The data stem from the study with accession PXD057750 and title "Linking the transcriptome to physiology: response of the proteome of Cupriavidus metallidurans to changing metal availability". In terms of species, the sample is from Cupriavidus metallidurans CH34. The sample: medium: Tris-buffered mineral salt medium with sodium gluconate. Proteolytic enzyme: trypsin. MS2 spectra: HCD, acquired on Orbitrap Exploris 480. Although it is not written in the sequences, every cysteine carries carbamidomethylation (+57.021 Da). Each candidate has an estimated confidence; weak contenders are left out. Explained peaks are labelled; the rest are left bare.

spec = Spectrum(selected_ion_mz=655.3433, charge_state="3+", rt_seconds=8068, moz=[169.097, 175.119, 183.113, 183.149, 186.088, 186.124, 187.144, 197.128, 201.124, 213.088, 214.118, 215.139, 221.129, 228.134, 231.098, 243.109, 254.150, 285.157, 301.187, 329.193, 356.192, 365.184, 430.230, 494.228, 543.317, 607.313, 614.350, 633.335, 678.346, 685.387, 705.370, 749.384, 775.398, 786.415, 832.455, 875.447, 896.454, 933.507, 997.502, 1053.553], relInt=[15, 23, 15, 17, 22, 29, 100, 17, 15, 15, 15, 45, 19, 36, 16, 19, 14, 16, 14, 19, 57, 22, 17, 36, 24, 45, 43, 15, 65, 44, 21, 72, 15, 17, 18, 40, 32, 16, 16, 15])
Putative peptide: unassigned
Measured neutral mass: 1963.008 Da